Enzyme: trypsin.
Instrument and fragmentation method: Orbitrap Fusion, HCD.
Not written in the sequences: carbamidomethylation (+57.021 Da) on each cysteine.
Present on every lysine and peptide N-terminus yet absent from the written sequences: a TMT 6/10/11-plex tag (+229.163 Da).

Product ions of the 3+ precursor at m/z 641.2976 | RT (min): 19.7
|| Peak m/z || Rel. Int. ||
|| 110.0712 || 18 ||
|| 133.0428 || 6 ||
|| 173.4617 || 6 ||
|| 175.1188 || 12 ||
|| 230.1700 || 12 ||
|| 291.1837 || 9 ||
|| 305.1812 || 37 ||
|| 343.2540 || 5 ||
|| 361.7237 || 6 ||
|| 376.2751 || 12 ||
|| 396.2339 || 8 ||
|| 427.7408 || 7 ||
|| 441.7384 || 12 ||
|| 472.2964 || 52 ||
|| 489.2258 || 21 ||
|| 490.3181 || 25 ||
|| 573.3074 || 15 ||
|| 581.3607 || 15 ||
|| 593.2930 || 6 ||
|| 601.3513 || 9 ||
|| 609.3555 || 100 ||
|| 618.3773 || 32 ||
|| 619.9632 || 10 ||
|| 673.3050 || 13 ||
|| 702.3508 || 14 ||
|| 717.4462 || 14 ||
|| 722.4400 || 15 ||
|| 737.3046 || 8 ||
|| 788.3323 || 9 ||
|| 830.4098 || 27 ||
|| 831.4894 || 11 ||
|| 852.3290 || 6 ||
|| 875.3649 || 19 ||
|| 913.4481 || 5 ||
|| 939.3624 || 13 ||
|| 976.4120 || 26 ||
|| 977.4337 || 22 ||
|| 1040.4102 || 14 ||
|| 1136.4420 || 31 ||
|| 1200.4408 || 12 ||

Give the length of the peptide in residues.
13 amino acid residues.

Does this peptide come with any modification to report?
Reportable modification: yes; oxidation on M11.

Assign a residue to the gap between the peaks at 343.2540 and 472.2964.
They sit 129.0424 apart, and that matches glutamate (E) (residue mass 129.0426).

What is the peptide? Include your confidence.
IEHICTSDNWM(ox)DR (99%)

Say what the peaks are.
110.0712 = H immonium; 133.0428 = C(cam) immonium; 175.1188 = y1+; 230.1700 = tag ion; 305.1812 = b3++; 343.2540 = b1+; 361.7237 = b4++; 441.7384 = b5++; 472.2964 = b2+; 581.3607 = a3+; 593.2930 = b8++; 609.3555 = b3+; 619.9632 = precursor-CH4SO+++; 673.3050 = y5-CH4SO+; 722.4400 = b4+; 737.3046 = y5+; 788.3323 = y6-CH4SO+; 852.3290 = y6+; 875.3649 = y7-CH4SO+; 939.3624 = y7+; 976.4120 = y8-CH4SO+; 1040.4102 = y8+; 1136.4420 = y9-CH4SO+; 1200.4408 = y9+
Probable co-eluting peptide: EVDEQM(ox)LNVQNK (3+, m/z 641.01): 376.2751 = y1+; 490.3181 = y2+; 573.3074 = b3+; 618.3773 = y3+; 702.3508 = b4+; 717.4462 = y4+; 830.4098 = b5+; 831.4894 = y5+